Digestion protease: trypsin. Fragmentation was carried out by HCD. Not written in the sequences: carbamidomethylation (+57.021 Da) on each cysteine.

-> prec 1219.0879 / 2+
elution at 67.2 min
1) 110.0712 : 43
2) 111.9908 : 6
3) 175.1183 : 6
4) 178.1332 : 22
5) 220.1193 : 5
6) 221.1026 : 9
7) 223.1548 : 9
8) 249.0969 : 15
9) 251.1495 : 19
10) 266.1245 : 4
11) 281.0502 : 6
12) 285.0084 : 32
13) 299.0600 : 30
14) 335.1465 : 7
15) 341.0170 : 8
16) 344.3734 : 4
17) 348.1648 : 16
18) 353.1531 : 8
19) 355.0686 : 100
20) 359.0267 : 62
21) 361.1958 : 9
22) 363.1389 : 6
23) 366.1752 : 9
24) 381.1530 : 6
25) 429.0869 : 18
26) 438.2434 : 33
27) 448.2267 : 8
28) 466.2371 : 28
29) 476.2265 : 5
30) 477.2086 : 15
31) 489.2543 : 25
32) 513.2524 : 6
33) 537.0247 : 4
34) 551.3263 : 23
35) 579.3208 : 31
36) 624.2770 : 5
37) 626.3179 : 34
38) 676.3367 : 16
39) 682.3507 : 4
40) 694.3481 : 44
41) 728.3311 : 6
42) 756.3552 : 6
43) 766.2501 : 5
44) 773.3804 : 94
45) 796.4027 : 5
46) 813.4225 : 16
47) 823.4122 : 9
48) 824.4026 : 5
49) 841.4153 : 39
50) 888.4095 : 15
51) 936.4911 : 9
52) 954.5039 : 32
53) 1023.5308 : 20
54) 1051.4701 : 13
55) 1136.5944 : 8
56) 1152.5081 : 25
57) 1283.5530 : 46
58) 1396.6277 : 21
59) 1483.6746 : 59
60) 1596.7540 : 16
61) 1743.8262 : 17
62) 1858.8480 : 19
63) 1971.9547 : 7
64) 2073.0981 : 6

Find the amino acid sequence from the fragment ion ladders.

The precursor ion (m/z 1219.0879, charge 2+) has a neutral mass of 2436.161 Da.

y series, read from the C-terminus, starting from water plus a proton (19.018):
y1 175.1183: +156.1005 = R
y2 361.1958: +186.0775 = W
y 489.2543: +128.0585 = a gap that could be Q, or A + G
y 626.3179: +137.0636 = H
y 773.3804: +147.0625 = F
y 888.4095: +115.0291 = D
y 1051.4701: +163.0606 = Y
y 1152.5081: +101.0380 = T
y 1283.5530: +131.0449 = M
y 1396.6277: +113.0747 = L/I
y 1483.6746: +87.0469 = S
y 1596.7540: +113.0794 = L/I
y 1743.8262: +147.0722 = F
y 1858.8480: +115.0218 = D
Last y ion to MH+: 578.32 = an unresolved gap

Stepping through the b ions from the N-terminus, beginning from a proton (1.007):
b 466.2371: +465.2298 = an unresolved gap
b 579.3208: +113.0837 = L/I
b 694.3481: +115.0273 = D
b 841.4153: +147.0672 = F
b 954.5039: +113.0886 = L/I

Sequence with mass gaps: [465.2298]LDFLSLMTYDFH[128.0585]WR. L is written for L/I.

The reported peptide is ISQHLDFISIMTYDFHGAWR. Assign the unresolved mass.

The gap of 465.2298 is ISQH, calculated 465.234.
The gap of 128.0585 is GA, calculated 128.059.
The peptide's calculated mass is 2436.168 Da.

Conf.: 99%
Ions assigned: y1 175.1183; y2 361.1958; y4 489.2543; y5 626.3179; y6 773.3804; y7 888.4095; y8 1051.4701; y9 1152.5081; y10 1283.5530; y11 1396.6277; y12 1483.6746; y13 1596.7540; y14 1743.8262; y15 1858.8480; y16 1971.9547; b4 466.2371; b5 579.3208; b6 694.3481; b7 841.4153; b8 954.5039; y6-NH3 756.3552; b4-H2O 448.2267; b6-H2O 676.3367; b7-H2O 823.4122; b8-H2O 936.4911; b9-H2O 1023.5308; b10-H2O 1136.5944; a4 438.2434; a5 551.3263; a7 813.4225; int(HL-CO) 223.1548; int(HL) 251.1495; int(QH) 266.1245; int(SQH-H2O) 335.1465; int(SQH) 353.1531; int(HLD) 366.1752; H immonium 110.0712